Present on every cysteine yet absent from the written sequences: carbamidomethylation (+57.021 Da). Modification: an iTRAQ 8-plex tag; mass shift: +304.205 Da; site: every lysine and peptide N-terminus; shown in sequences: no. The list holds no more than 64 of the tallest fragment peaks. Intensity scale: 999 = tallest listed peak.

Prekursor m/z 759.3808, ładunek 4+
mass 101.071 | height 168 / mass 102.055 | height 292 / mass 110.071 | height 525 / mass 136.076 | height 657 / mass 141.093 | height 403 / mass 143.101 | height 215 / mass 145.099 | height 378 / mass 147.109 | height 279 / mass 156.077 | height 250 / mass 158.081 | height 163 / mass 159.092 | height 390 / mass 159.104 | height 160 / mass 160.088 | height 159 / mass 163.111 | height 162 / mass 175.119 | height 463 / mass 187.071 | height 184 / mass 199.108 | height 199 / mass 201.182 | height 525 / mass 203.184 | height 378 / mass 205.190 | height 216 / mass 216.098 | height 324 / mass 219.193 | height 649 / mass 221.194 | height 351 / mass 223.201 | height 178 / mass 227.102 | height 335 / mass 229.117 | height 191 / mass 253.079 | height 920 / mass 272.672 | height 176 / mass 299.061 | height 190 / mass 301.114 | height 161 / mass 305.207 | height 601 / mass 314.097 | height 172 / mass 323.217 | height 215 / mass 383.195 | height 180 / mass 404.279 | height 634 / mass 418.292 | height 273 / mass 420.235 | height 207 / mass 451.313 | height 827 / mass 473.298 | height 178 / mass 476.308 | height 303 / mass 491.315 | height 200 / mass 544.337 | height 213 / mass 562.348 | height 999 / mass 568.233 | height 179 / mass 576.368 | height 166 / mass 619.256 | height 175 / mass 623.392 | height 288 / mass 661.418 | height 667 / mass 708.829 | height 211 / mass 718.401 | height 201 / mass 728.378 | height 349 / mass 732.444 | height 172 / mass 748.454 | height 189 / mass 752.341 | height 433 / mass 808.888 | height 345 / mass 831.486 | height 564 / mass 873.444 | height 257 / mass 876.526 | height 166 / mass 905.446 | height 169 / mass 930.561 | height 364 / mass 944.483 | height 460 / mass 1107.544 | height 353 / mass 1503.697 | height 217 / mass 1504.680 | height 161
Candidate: VSAVSQEGENLISN[+0.9840]GHYAEQEIQAR
Posterior probability: 95%
Modified residues: deamidation on N14 | Error: -0.2 ppm | Intensity explained: 37% | Cleavages seen: 12 of 24 | Observed mass: 3033.494 Da | Order not fixed by the main ion series: Q6-L11, N14-H16, E19-A24
Annotated peaks: 101.071 is imm Q, 102.055 is imm E, 110.071 is imm H, 136.076 is imm Y, 175.119 is y1, 301.114 is internal GEN, 404.279 is b1, 473.298 is b2-H2O, 491.315 is b2, 544.337 is b3-H2O, 562.348 is b3, 661.418 is b4, 708.829 is y12^2, 748.454 is b5, 752.341 is y13^2, 808.888 is y14^2, 873.444 is y7, 944.483 is y8, 1107.544 is y9, 1503.697 is y13

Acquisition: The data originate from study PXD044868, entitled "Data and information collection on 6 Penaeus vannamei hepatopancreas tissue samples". The material is from Penaeus vannamei. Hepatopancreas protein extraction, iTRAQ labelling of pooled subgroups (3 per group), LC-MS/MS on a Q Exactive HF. Cleavage enzyme: trypsin. Measurements were performed with Q Exactive HF as the instrument.